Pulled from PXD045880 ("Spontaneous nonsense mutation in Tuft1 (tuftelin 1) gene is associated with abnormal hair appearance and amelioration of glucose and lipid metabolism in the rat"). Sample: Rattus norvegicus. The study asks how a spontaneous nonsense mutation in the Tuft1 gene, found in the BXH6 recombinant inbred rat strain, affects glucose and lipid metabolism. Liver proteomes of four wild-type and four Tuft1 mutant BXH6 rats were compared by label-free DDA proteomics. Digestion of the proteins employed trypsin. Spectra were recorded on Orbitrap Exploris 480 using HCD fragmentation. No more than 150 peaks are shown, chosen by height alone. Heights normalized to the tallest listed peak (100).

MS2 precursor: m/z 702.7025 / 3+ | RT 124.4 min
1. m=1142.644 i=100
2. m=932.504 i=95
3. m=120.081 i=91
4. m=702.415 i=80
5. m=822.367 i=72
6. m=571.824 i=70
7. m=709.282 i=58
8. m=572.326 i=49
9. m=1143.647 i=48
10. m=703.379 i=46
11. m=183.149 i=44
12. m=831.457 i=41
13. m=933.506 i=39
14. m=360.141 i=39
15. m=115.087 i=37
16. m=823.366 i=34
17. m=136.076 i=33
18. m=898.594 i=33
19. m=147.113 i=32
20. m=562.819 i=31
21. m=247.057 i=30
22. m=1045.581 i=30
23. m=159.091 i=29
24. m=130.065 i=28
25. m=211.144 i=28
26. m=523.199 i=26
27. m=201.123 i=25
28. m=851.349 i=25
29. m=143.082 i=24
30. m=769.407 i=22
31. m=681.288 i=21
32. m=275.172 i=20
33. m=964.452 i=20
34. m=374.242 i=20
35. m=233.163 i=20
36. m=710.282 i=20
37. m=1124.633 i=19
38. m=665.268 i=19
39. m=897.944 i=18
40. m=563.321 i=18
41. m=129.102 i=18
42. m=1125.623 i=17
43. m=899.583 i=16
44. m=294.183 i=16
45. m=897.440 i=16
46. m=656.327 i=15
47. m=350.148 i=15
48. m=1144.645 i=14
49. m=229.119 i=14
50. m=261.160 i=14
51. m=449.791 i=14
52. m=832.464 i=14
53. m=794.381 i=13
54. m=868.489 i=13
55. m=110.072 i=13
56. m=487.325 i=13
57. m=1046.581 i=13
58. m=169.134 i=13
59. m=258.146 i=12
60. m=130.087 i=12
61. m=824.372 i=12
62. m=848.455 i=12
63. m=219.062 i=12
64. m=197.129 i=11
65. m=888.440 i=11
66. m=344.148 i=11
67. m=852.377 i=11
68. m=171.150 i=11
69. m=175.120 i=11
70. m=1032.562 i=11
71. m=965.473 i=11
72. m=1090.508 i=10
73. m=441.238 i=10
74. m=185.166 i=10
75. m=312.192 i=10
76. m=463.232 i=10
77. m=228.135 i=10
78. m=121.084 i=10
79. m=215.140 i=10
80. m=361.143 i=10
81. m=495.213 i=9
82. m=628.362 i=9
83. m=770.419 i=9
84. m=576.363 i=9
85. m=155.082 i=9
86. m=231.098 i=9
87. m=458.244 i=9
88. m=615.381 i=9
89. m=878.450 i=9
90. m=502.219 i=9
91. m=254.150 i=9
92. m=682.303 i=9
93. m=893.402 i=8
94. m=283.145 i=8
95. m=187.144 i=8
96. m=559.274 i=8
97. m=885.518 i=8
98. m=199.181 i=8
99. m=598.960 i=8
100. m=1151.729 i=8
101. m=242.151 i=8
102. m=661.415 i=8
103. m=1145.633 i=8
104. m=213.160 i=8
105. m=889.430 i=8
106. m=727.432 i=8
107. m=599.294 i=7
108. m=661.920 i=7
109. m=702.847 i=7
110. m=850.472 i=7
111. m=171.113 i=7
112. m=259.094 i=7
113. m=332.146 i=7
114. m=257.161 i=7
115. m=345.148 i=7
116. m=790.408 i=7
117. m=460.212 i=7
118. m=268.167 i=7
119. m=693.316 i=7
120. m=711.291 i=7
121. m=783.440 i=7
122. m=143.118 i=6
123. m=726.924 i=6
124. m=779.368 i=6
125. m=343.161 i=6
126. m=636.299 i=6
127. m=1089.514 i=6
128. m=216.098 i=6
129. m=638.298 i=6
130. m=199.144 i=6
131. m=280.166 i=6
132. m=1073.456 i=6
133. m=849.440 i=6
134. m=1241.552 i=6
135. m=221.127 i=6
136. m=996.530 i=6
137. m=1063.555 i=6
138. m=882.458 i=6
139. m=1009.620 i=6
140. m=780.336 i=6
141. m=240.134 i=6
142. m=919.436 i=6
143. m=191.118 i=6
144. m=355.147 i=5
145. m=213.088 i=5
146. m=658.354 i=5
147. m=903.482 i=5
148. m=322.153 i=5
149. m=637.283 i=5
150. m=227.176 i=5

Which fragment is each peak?
147.113 y1 +K, 275.172 y2 +Q, 374.242 y3 +V, 487.325 y4 +I, 615.381 y5 +Q, 831.457 y7 +ES, 932.504 y8 +T, 1045.581 y9 +L, 1142.644 y10 +P, 571.824 y10++, 628.362 y11++ +L, 143.082 b2 +AA, 240.134 b3 +P, 502.219 b5 +C[Methylthio]I, 851.349 b7 +YW, 964.452 b8 +L, 129.102 y1-H2O, 130.087 y1-NH3, 257.161 y2-H2O, 258.146 y2-NH3, 458.244 y8-NH3++, 1124.633 y10-H2O, 1125.623 y10-NH3, 562.819 y10-H2O++, 850.472 y14-H2O++, 115.087 a2, 823.366 a7, 294.183 internal PLT-H2O, 312.192 internal PLT, 360.141 internal PC[Methylthio]I, 441.238 internal PLTE, 463.232 internal IYW, 656.327 internal PLTESQ, 709.282 internal PC[Methylthio]IYW, 822.367 internal PC[Methylthio]IYWL, 136.076 Y immonium, 159.091 W immonium, 361.143 internal PC[Methylthio]I isotope, 563.321 y10-H2O++ isotope, 572.326 y10++ isotope, 710.282 internal PC[Methylthio]IYW isotope, 711.291 internal PC[Methylthio]IYW 2nd isotope, 824.372 a7 isotope, 832.464 y7 isotope, 933.506 y8 isotope, 1046.581 y9 isotope, 1143.647 y10 isotope, 1144.645 y10 2nd isotope

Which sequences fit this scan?
AAPC[Methylthio]IYWLPLTESQIVQK 99%

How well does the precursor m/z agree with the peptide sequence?
The theoretical value, m/z 702.6969, yields a relative error of +7.9 ppm.

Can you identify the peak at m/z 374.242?
The ion y3 gives the peak at m/z 374.242; it corresponds to the last 3 residues (VQK), charge 1+.

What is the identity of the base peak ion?
Peak at m/z 1142.644, assigned y10: the last 10 residues (PLTESQIVQK), charge 1+.

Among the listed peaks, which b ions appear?
b2, b3, b5, b7 and b8.